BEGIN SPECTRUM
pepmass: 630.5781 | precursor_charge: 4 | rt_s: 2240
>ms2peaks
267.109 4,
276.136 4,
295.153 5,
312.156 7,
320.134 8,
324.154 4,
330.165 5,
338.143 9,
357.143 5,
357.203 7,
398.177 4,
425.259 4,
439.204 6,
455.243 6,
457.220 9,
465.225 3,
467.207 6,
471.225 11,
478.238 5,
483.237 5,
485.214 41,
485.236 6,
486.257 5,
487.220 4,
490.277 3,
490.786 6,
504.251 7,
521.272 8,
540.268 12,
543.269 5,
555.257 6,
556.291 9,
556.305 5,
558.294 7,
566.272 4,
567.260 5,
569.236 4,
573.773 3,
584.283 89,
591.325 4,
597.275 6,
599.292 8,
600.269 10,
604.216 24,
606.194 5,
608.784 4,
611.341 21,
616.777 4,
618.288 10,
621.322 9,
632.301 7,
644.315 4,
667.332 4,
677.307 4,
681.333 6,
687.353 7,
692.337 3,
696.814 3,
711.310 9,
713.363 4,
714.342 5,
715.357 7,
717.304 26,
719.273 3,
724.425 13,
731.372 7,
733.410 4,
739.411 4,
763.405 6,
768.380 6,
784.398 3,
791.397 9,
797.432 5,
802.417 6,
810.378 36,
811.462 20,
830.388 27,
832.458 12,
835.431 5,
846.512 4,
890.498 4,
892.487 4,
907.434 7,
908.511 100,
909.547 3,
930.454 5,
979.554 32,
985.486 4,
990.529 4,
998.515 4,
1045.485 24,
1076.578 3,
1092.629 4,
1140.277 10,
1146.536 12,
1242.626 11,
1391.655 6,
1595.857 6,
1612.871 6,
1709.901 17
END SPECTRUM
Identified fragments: y3 = 425.259, y4 = 611.341, y5 = 724.425, y6 = 811.462, y7 = 908.511, y8 = 979.554, y8++ = 490.277, y9 = 1092.629, y13++ = 733.410, y14 = 1612.871, y15 = 1709.901, y21+++ = 797.432, b2 = 267.109, b3 = 338.143, b4 = 485.214, b5 = 584.283, b6 = 681.333, b7 = 810.378, b8 = 907.434, b13++ = 714.342, y2-NH3 = 295.153, y7-H2O = 890.498, y14-NH3 = 1595.857, b3-H2O = 320.134, b4-H2O = 467.207, b5-H2O = 566.272, a4 = 457.220, a5 = 556.291, int(PEP) = 324.154, int(HAFV) = 455.243, int(PEPF) = 471.225, int(PFTGTN) = 618.288
Putative peptide: EHAFVPEPFTGTNLAPSLWLHR, confident
Chemical formula: C118H171N31O31; Calculated mass: 2518.2757 Da; Precursor mass error: +3.0 ppm; Matched intensity: 52%; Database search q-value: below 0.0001; Source protein: Retroviral-like aspartic protease 1 (Asprv1, Q09PK2); Protein positions: 97-118; Protein's organism: Mus musculus; Neutral mass: 2518.283 Da; Order not fixed by the main ion series: T10-N13, L20-R22

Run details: Sample source (organism): Mus musculus. Sample details: material: bone marrow myeloma cells; treatment: immunoprecipitation with anti-YBX1 antibody; extract: YBX1 immunoprecipitate, in-gel trypsin digest. Digestion: trypsin. Fragmentation by CID; spectra measured on Q Exactive HF.